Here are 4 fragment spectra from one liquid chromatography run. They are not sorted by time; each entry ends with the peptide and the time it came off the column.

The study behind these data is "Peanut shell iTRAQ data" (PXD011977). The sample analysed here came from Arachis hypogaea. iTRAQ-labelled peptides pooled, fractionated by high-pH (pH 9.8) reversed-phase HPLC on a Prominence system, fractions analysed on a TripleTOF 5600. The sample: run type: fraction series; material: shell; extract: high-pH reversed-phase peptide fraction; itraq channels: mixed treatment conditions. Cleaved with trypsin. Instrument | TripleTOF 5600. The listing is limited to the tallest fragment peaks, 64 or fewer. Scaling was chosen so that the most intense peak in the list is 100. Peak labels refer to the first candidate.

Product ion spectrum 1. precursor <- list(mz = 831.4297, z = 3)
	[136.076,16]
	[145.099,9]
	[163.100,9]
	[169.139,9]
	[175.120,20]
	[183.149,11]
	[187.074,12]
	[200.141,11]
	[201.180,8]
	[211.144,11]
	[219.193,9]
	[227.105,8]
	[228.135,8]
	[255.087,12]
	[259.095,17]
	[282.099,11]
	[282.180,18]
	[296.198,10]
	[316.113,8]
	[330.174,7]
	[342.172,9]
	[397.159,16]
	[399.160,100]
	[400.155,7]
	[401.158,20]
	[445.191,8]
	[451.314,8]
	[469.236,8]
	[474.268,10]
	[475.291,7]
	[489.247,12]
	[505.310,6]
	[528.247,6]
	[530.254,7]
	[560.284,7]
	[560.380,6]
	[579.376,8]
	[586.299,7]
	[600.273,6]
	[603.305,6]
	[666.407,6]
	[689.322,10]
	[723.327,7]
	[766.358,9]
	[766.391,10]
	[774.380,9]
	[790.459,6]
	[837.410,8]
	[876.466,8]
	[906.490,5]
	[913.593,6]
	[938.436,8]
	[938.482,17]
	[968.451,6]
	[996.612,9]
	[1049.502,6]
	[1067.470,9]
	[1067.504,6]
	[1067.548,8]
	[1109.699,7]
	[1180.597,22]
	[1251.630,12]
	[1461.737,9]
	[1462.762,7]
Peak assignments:
y_1	175.120
y_4	474.268
y_5	603.305
y_6	766.358
y_7	837.410
y_9	1067.504
y_10	1180.597
y_11	1251.630
y_13	1461.737
b_2	228.135
b_3	342.172
b_4	489.247
b_5	560.284
b_6	689.322
y_9-H2O	1049.502
y_20-NH3^2	1067.548
a_2	200.141
int PLA	282.180
imm. Y	136.076
Candidate sequences:
#1 NLNFAEAASLPLAIETAYEGLER	near certain
RT (min): 59.1

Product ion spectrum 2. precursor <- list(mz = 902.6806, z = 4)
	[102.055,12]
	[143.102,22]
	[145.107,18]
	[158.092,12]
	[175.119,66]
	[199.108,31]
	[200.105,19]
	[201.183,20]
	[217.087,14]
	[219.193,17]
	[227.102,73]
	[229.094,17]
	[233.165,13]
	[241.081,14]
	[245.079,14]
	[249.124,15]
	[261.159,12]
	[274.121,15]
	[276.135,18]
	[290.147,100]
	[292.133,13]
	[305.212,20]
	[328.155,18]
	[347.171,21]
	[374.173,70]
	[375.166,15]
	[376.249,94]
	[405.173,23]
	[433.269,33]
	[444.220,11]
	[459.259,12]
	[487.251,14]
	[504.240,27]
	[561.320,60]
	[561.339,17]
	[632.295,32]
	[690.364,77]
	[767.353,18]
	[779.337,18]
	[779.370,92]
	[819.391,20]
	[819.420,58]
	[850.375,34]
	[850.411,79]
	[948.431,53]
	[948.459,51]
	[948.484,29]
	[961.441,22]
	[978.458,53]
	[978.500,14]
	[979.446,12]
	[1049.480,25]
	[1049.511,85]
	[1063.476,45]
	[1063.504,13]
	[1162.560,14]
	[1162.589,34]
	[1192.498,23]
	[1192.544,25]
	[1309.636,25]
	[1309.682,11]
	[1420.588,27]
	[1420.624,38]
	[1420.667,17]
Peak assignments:
y_1	175.119
y_2	290.147
y_3	405.173
y_4	504.240
y_5	632.295
y_6	779.370
y_7	850.411
y_8	978.458
y_9	1049.511
y_10	1162.589
y_11	1309.636
b_1	376.249
b_2	433.269
b_3	561.339
b_4	690.364
b_5	819.420
b_6	948.459
b_7	1063.476
b_8	1192.544
b_11	1420.624
y_1-NH3	158.092
y_8-NH3	961.441
y_12-H2O	1420.667
int TP	199.108
int AQ	200.105
int PE	227.102
int GGN	229.094
int IF-CO	233.165
int EN(+0.98)	245.079
int FT	249.124
int IF	261.159
int FQ	276.135
int QAF	347.171
int PEF	374.173
imm. E	102.055
whole tag	305.212
Candidate sequences:
#1 (+304.21)-AGQEEEN(+0.98)EGGNIFSGFTPEFLAQAFQVDDR	very likely
#2 (+304.21)-AGQEEENEGGN(+0.98)IFSGFTPEFLAQAFQVDDR	long shot
Too few site-determining ions to place the modification firmly.
RT (min): 58.7

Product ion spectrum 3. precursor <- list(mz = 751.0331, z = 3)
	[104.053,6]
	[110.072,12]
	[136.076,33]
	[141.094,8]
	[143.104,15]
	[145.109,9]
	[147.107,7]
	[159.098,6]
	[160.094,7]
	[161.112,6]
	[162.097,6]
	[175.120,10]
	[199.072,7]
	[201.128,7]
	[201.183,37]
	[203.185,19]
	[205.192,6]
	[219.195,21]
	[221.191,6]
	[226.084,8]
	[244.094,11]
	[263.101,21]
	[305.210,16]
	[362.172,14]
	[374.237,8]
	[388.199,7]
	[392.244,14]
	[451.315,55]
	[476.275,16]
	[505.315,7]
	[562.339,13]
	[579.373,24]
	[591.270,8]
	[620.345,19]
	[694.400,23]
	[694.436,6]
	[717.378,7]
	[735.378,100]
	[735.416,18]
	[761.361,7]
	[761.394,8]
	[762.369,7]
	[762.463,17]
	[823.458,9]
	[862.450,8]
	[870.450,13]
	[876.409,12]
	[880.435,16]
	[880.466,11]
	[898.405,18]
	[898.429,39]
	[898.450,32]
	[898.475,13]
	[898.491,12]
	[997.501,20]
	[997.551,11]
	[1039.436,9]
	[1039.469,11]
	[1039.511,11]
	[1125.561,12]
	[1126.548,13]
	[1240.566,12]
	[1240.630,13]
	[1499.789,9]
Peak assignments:
y_1	451.315
y_2	579.373
y_3	694.400
y_4	823.458
y_5	880.466
y_7	1125.561
b_1	392.244
b_3	620.345
b_4	735.378
b_5	898.450
b_6	997.501
b_7	1126.548
y_2-NH3	562.339
y_5-H2O	862.450
b_4-H2O	717.378
b_5-H2O	880.435
a_5	870.450
int EN	244.094
imm. M	104.053
imm. Y	136.076
whole tag	305.210
Candidate sequences:
#1 (+304.21)-SLDDYVENMGEN(+0.98)QK(+304.21)	near certain
RT (min): 23.4

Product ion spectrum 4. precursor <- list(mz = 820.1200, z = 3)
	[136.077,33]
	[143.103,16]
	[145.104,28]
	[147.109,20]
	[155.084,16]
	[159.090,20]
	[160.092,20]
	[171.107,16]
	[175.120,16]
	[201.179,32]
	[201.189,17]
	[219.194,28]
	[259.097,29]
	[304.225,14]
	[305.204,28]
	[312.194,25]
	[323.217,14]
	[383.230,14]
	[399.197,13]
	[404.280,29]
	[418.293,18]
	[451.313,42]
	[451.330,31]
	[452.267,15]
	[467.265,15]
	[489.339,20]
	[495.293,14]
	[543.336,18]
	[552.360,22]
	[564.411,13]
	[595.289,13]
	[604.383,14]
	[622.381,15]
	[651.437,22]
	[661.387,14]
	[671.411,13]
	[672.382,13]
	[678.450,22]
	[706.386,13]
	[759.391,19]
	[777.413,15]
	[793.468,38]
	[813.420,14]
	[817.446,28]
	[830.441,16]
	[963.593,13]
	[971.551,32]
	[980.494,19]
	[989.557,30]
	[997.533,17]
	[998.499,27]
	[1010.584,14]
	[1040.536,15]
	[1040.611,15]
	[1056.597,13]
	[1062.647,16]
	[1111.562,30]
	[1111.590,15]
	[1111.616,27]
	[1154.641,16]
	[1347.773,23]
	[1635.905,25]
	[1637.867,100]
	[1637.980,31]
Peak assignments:
y_1	451.313
y_2	564.411
y_3	678.450
y_4	793.468
y_6	963.593
y_7	1062.647
y_10	1347.773
b_2	489.339
b_4	661.387
b_7	998.499
b_8	1111.590
b_6-H2O	817.446
b_7-H2O	980.494
imm. Y	136.077
Candidate sequences:
#1 (+304.21)-ALDGSSYLPGMVGLN(+0.98)NIK(+304.21)	very likely
RT (min): 38.9